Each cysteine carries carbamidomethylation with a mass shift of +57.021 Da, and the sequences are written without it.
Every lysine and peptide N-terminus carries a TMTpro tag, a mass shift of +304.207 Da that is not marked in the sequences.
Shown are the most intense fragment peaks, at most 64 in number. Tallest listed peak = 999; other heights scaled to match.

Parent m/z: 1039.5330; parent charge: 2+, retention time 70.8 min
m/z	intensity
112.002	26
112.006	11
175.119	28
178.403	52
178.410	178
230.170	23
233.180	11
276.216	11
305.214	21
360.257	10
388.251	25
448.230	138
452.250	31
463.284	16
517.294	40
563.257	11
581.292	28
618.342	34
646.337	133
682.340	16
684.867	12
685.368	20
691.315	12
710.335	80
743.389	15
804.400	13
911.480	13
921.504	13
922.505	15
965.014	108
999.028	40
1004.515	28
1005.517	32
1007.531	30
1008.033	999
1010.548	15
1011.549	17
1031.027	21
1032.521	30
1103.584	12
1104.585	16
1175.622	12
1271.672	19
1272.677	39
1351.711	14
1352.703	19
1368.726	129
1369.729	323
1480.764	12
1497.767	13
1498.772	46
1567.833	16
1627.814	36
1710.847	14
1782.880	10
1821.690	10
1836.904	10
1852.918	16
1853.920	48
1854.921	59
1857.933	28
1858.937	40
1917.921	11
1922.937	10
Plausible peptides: {"M[+15.9949]EEPPAVSLLQDWSR": "99%"}
Mods: oxidation on M1 | Elemental formula: C85[13C]7H145N21[15N]2O29S | Intensity explained: 41% | Bonds covered: 11 of 14 | Source protein: Spindlin interactor and repressor of chromatin-binding protein (SPINDOC, Q9BUA3) | Position in protein: 330-344 | Observed mass: 2077.051 Da
Peak annotations:
- y1, 175.119
- cleaved tag, 305.214
- y3, 448.230
- b1, 452.250
- b2-CH4SO, 517.294
- y4, 563.257
- b2, 581.292
- b3-CH4SO, 646.337
- a3, 682.340
- y12++, 684.867
- y12++ isotope, 685.368
- y5, 691.315
- b3, 710.335
- b4-CH4SO, 743.389
- y6, 804.400
- b6-CH4SO, 911.480
- y8, 1004.515
- y8 isotope, 1005.517
- p-CH4SO++, 1007.531
- b7-CH4SO, 1010.548
- b7-CH4SO isotope, 1011.549
- p-NH3++, 1031.027
- y9, 1103.584
- y9 isotope, 1104.585
- y11, 1271.672
- y12-NH3, 1351.711
- y12-NH3 isotope, 1352.703
- y12, 1368.726
- b10-H2O, 1369.729
- y13, 1497.767
- b11-NH3, 1498.772

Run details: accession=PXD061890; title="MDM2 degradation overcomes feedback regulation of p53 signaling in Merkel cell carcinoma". The sample was taken from Homo sapiens. Digestion enzyme: trypsin. The mass spectrometer used was Orbitrap Fusion Lumos, with HCD as the fragmentation method.